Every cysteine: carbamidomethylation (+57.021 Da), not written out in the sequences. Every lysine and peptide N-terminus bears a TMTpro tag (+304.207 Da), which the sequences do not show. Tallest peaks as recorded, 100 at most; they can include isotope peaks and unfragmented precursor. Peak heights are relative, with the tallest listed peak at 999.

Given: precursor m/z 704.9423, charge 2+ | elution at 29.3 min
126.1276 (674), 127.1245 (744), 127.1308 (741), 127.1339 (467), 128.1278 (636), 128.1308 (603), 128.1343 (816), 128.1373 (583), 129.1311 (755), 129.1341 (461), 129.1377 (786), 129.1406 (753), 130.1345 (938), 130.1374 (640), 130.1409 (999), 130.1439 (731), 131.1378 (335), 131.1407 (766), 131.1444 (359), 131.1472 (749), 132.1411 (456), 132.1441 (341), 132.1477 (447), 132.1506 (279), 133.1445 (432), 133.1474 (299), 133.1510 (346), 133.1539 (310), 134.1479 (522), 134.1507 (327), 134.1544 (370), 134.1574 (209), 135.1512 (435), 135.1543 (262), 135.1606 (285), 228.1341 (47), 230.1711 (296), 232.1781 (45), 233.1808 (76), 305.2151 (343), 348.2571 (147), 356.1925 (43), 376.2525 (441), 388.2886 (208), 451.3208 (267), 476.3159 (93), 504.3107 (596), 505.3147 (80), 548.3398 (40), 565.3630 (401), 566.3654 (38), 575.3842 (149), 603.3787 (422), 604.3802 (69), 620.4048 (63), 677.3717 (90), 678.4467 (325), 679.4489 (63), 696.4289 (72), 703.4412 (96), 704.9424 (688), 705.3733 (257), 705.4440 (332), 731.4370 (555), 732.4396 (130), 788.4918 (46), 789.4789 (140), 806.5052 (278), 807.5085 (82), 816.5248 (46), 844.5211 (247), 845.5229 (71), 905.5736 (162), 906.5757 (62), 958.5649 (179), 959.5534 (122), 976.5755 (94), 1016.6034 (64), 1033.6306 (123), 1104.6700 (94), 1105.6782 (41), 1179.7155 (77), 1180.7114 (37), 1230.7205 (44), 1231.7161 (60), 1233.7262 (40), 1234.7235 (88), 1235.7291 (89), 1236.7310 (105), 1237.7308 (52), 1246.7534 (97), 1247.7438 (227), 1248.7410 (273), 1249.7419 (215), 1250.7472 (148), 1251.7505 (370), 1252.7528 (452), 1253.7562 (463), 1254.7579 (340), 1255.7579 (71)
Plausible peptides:
- AQVQLNK, 0.99
Formula: C50[13C]14H111N13[15N]4O17
Theoretical neutral mass: 1407.8695 Da
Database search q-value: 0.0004
Residues the ladder does not order: none
Fragment assignments: 126.1276: tag reporter, 127.1245: tag reporter, 127.1308: tag reporter, 127.1339: tag reporter, 128.1278: tag reporter, 128.1308: tag reporter, 128.1343: tag reporter, 128.1373: tag reporter, 129.1311: tag reporter, 129.1341: tag reporter, 129.1377: tag reporter, 129.1406: tag reporter, 130.1345: tag reporter, 130.1374: tag reporter, 130.1409: tag reporter, 130.1439: tag reporter, 131.1378: tag reporter, 131.1407: tag reporter, 131.1444: tag reporter, 131.1472: tag reporter, 132.1411: tag reporter, 132.1441: tag reporter, 132.1477: tag reporter, 132.1506: tag reporter, 133.1445: tag reporter, 133.1474: tag reporter, 133.1510: tag reporter, 133.1539: tag reporter, 134.1479: tag reporter, 134.1507: tag reporter, 134.1544: tag reporter, 134.1574: tag reporter, 135.1512: tag reporter, 135.1543: tag reporter, 135.1606: tag reporter, 228.1341: int. QV, 305.2151: cleaved tag, 348.2571: a1, 356.1925: int. QVQ, 376.2525: b1, 451.3208: y1, 476.3159: a2, 504.3107: b2, 505.3147: b2 isotope, 548.3398: y2-NH3, 565.3630: y2, 566.3654: y2 isotope, 575.3842: a3, 603.3787: b3, 604.3802: b3 isotope, 678.4467: y3, 679.4489: y3 isotope, 696.4289: precursor-NH3++, 703.4412: a4, 704.9424: precursor++, 705.4440: precursor++ isotope, 731.4370: b4, 732.4396: b4 isotope, 788.4918: y4-H2O, 789.4789: y4-NH3, 806.5052: y4, 807.5085: y4 isotope, 816.5248: a5, 844.5211: b5, 845.5229: b5 isotope, 905.5736: y5, 906.5757: y5 isotope, 958.5649: b6, 1016.6034: y6-NH3, 1033.6306: y6

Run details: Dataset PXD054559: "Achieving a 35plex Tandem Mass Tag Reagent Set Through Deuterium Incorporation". Organism(s): Homo sapiens. The sample: material: cells. Proteins were digested with trypsin. Fragmentation technique: HCD.